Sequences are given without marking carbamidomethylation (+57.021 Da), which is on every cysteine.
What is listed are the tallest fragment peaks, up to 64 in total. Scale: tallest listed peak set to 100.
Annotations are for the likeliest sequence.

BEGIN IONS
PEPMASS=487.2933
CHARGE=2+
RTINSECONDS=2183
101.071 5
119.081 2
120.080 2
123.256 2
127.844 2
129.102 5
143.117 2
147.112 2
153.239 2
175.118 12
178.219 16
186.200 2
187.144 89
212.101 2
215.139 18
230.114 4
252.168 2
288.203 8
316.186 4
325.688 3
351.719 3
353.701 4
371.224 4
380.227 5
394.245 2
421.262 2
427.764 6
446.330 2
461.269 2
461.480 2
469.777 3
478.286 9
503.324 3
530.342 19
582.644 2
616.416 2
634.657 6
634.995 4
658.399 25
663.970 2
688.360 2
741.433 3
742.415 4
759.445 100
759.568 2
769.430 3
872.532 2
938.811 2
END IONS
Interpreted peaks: y1 = 175.12; y2 = 288.20; y3 = 530.34; y4 = 658.40; y5 = 759.45; y5(2+) = 380.23; y6 = 872.53; b2 = 215.14; b3 = 316.19; y5-18 = 741.43; y5-17 = 742.42; y5-18(2+) = 371.22; y6-18(2+) = 427.76; a2 = 187.14; p-18(2+) = 478.29; TQ-18 internal = 212.10; TQ internal = 230.11; Imm-Q = 101.07
First choice: TLTQK[GG]LR
How sure: 0.99
Monoisotopic mass: 972.5716 Da; Matched intensity: 78%; Backbone bonds with an ion: 6 of 6; Protein match: MKI67 FHA domain-interacting nucleolar phosphoprotein (NIFK, Q9BYG3); Protein's organism: Homo sapiens; Residues the ladder does not order: none

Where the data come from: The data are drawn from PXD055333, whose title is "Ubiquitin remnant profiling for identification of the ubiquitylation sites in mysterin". Organism: Homo sapiens. Experimental condition: strain: HEK293T; material: cells; genotype: mysterin ATPase mutant (K2426A/K2775A) overexpression; extract: K-ε-GG ubiquitin remnant peptide enrichment. Proteins were digested with trypsin. Instrument and fragmentation method: Orbitrap Fusion Lumos, HCD.